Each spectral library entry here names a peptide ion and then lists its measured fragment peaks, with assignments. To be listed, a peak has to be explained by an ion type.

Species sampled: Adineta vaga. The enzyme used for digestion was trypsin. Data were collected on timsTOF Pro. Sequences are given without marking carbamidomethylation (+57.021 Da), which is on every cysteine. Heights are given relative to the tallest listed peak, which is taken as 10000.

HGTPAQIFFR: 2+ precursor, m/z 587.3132
	195.086,138 b2
	296.135,868 b3
	297.156,432 internal-PAQ
	322.184,101 y2
	410.241,217 internal-PAQI
	452.230,231 y3-NH3
	464.227,181 b5
	469.257,560 y3
	490.274,173 y8^2
	592.286,484 b6
	687.352,159 b7-H2O
	693.368,211 y5-NH3
	705.368,299 b7
	710.400,796 y5
	781.437,1003 y6
	852.438,236 b8
	861.466,551 y7-NH3
	878.488,8262 y7
	961.523,1010 y8-H2O
	979.538,2671 y8
	981.503,112 b9-H2O
	1018.546,1111 y9-H2O
	1036.557,4587 y9
	1173.619,10000 parent
Est. probability: 99%

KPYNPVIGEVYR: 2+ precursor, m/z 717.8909
	338.183,154 y2
	371.208,162 b3-H2O
	372.189,125 b3-NH3
	389.221,238 b3
	437.253,111 y3
	503.260,149 b4
	600.311,126 b5
	623.315,307 y5
	736.397,153 y6
	795.439,159 b7-NH3
	835.466,157 y7
	932.520,1177 y8
	1046.564,616 y9
	1209.621,276 y10
	1306.681,862 y11
	1434.776,10000 parent
Est. probability: 98%

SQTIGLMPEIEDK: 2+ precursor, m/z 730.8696
	216.097,773 b2
	317.145,844 b3
	391.185,684 y3
	412.217,3099 b4-H2O
	469.242,1026 b5-H2O
	616.279,929 y5-NH3
	861.401,2500 y7
	1031.507,10000 y9
	1144.594,3551 y10
	1245.637,1263 y11
	1246.633,1917 y11 M+1
	1355.697,1376 y12-H2O
Est. probability: 99%

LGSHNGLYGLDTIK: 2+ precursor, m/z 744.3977
	361.240,184 y3
	377.190,128 b4-H2O
	395.203,389 b4
	509.248,531 b5
	548.258,169 b6-H2O
	555.269,254 b11-H2O^2
	566.267,519 b6
	605.796,136 b12-H2O^2
	607.323,119 y11-NH3^2
	615.828,660 y11^2
	646.371,522 y6
	679.351,985 b7
	809.435,378 y7
	842.410,452 b8
	899.440,260 b9
	922.527,220 y8
	979.544,710 y9
	1012.518,206 b10
	1093.591,961 y10
	1127.540,489 b11
	1210.583,423 b12-H2O
	1228.599,654 b12
	1299.670,443 y12-H2O
	1317.686,526 y12
	1374.703,1145 y13
	1487.789,10000 parent
Est. probability: 99%